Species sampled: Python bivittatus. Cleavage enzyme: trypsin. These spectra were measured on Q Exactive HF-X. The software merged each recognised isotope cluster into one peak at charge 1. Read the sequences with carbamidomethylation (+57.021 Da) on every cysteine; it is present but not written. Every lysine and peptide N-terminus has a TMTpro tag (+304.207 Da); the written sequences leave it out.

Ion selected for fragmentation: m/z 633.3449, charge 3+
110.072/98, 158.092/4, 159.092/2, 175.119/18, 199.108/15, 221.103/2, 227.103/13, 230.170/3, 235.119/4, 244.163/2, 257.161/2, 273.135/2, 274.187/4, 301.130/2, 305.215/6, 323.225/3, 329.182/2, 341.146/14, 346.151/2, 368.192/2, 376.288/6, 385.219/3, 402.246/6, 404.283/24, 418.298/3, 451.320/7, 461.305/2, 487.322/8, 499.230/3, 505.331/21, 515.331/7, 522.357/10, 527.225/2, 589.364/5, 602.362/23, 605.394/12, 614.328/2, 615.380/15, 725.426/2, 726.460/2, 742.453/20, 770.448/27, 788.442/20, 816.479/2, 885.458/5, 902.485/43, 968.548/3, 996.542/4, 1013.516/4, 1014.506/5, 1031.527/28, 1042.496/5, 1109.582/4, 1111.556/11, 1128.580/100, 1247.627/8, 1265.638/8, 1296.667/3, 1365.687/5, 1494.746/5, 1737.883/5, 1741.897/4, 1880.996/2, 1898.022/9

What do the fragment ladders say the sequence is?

A precursor at m/z 633.3449 with charge 3+ means a neutral mass of 1897.013 Da.

We read the y series from the C-terminus, starting from water plus a proton (19.018):
y1 175.119: +156.101 = R
y2 274.187: +99.068 = V
y3 402.246: +128.059 = Q
y4 515.331: +113.085 = L/I
y5 602.362: +87.031 = S
y6 788.442: +186.080 = W
y7 902.485: +114.043 = N
y8 1031.527: +129.042 = E
y9 1128.580: +97.053 = P
y10 1265.638: +137.058 = H
y12 1494.746: +229.108 = possibly Q + T
Gap between the last y ion and the whole peptide (MH+): 403.27 = V with the terminal +304.21

b-ion series, N-terminus onward, starting at 1.007 (a proton):
b1 404.283: +403.276 = V with the terminal +304.21
b2 505.331: +101.048 = T
b4 770.448: +265.117 = possibly H + Q
b6 996.542: +226.094 = possibly E + P
b8 1296.667: +300.125 = possibly H + Y, or N + W

b 505.331 plus y 1265.638 differs from the neutral mass plus two protons by 128.06 = Q

Match: VTQHPENWSIQVR, calculated mass 1897.013 Da. The steps do not tell L from I, so the letters chosen there are not shown by the ladders.

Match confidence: near certain
Peak assignments: 110.07 [imm. H] | 158.09 [y1-NH3] | 159.09 [imm. W] | 175.12 [y1] | 199.11 [int. PE-CO] | 227.10 [int. PE] | 235.12 [int. HP] | 257.16 [y2-NH3] | 273.14 [int. NW-CO] | 274.19 [y2] | 301.13 [int. NW] | 305.22 [tag ion] | 329.18 [int. SIQ] | 341.15 [int. PEN] | 376.29 [a1] | 385.22 [y3-NH3] | 402.25 [y3] | 404.28 [b1] | 487.32 [b2-H2O] | 505.33 [b2] | 515.33 [y4] | 527.23 [int. PENW] | 602.36 [y5] | 605.39 [a3] | 615.38 [b3-H2O] | 742.45 [a4] | 770.45 [b4] | 788.44 [y6] | 885.46 [y7-NH3] | 902.49 [y7] | 968.55 [a6] | 996.54 [b6] | 1013.52 [y8-H2O] | 1014.51 [y8-NH3] | 1031.53 [y8] | 1111.56 [y9-NH3] | 1128.58 [y9] | 1247.63 [y10-H2O] | 1265.64 [y10] | 1296.67 [b8] | 1365.69 [b9-H2O] | 1494.75 [y12] | 1898.02 [prec]